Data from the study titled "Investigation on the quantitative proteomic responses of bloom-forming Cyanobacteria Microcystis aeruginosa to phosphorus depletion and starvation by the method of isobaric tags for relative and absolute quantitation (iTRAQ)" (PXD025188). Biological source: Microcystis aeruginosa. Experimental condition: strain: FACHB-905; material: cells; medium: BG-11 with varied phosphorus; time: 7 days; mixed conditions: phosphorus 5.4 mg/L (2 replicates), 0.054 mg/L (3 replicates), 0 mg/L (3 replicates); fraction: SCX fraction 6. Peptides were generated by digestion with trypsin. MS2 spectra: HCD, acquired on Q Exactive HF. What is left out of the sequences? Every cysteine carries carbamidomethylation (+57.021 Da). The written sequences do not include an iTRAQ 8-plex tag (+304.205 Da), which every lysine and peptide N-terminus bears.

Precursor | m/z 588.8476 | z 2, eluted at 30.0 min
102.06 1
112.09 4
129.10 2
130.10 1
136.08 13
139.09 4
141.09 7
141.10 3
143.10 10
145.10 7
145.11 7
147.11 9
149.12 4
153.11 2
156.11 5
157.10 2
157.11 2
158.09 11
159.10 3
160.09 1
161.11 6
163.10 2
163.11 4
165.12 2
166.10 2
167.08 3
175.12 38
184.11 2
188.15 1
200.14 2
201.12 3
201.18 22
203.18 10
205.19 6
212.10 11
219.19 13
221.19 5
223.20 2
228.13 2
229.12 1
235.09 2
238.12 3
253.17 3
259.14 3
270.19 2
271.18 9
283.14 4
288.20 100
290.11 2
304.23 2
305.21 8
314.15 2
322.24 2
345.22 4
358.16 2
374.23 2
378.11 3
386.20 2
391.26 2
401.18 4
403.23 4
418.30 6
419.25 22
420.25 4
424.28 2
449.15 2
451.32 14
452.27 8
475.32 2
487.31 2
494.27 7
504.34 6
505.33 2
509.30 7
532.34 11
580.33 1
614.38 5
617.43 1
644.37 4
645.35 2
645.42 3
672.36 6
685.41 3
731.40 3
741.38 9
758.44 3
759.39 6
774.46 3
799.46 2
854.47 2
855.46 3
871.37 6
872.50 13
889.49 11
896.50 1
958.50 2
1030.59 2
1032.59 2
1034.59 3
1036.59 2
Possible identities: {"NLLEDLR": "strong, 95%"}
Calculated mass: 1175.6817 Da | From protein: non-specific protein-tyrosine kinase (MAE_32940, B0JLU2) | Taxon: Microcystis aeruginosa | Precursor neutral mass: 1175.681 Da
Annotated peaks:
m/z 102.06: immonium E
m/z 112.09: immonium R-NH3
m/z 157.11: y1-H2O+
m/z 158.09: y1-NH3+
m/z 175.12: y1+
m/z 270.19: y2-H2O+
m/z 271.18: y2-NH3+
m/z 288.20: y2+
m/z 358.16: int LED
m/z 386.20: y3-NH3+
m/z 391.26: a1+
m/z 403.23: y3+
m/z 419.25: b1+
m/z 504.34: a2+
m/z 532.34: b2+
m/z 580.33: precursor-NH3++
m/z 617.43: a3+
m/z 645.35: y5+
m/z 645.42: b3+
m/z 758.44: y6+
m/z 774.46: b4+
m/z 889.49: b5+